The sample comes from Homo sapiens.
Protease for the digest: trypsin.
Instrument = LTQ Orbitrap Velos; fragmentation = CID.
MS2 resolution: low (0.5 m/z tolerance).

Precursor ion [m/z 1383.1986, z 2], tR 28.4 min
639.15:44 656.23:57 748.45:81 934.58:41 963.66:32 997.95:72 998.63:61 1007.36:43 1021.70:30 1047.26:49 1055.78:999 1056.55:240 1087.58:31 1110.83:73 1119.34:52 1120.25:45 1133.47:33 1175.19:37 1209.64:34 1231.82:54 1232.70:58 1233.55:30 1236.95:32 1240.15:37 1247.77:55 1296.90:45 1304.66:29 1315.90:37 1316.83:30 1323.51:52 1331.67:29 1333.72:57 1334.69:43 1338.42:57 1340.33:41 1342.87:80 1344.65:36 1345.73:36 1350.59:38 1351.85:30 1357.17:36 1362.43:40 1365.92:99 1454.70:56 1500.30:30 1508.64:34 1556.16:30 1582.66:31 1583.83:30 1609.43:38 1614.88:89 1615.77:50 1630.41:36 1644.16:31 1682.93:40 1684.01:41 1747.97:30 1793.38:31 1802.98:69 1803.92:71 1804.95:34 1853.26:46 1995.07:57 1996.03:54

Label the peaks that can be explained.
y6	748.45
y7	934.58
y8	1021.70
y10	1209.64
y11	1323.51
y12	1454.70
y13	1582.66
y15	1802.98
y18(2+)	1055.78
y21(2+)	1232.70
b6	656.23
b9	963.66
y17-H2O	1995.07
b6-NH3	639.15
y13 M+1	1583.83

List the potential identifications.
EGDLLQPPLGYQMNTSSWPMFLLK, probability 0.90

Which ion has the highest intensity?
Assignment for m/z 1055.78: y18(2+), i.e. the last 18 residues (PPLGYQMNTSSWPMFLLK), charge 2+.